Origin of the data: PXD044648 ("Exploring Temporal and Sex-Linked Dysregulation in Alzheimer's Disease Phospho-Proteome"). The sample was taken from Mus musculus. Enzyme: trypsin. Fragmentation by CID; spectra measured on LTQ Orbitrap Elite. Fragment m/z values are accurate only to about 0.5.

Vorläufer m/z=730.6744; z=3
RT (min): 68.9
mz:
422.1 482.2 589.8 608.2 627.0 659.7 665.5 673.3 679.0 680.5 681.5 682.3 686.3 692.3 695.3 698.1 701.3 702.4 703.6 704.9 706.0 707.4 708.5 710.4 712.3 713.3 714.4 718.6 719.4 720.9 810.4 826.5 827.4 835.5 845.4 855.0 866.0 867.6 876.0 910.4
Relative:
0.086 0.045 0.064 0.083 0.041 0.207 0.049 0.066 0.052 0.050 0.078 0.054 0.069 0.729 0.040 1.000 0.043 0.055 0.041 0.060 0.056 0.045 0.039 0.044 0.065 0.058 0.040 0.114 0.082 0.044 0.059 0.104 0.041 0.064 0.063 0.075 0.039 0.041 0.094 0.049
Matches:
* LPTAVSLYS[+79.9663]PTDEQSVM[+15.9949]QK, 0.90
Share of listed intensity explained: 43%; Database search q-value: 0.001; Observed mass: 2189.001 Da; Stretches of unproven order: L1-V5, S6-Y8, P10-Q14, S15-V16, M17-K19
Assignments: y3 at 422.1 | y5 at 608.2 | y10++ at 589.8 | y11++ at 673.3 | y14++ at 855.0 | b5 at 482.2 | b8 at 845.4 | b13-H2O++ at 718.6 | b15-H2O++ at 826.5 | b16-H2O++ at 876.0 | p-H3PO4+++ at 698.1